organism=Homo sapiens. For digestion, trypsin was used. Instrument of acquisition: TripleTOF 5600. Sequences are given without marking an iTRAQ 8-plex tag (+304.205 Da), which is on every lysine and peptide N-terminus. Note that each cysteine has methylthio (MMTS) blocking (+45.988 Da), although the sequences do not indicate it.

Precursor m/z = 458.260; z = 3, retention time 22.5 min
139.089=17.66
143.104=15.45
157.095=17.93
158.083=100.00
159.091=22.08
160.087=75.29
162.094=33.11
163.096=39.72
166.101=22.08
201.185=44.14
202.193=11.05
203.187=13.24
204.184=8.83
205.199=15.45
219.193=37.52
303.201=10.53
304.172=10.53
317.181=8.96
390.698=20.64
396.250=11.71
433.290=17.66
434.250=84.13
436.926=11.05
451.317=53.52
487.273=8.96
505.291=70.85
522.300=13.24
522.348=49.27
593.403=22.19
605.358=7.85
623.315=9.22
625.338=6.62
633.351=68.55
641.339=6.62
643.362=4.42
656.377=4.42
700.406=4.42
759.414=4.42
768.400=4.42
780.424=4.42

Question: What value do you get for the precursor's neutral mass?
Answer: 1371.758 Da, obtained as 3 × (m/z − 1.00728).

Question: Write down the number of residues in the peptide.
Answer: A total of 7 residues.

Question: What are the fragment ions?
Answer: 434.250 = b1 | 436.926 = prec-CH4SO³⁺ | 451.317 = y1 | 487.273 = b2-H2O | 505.291 = b2 | 522.348 = y2 | 593.403 = y3 | 605.358 = a3 | 633.351 = b3

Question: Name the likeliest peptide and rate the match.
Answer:
* EAQM[+15.9949]AAK: firm

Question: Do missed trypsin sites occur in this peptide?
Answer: The peptide contains none.

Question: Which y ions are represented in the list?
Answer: y1, y2 and y3.

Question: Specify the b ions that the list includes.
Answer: b1, b2 and b3.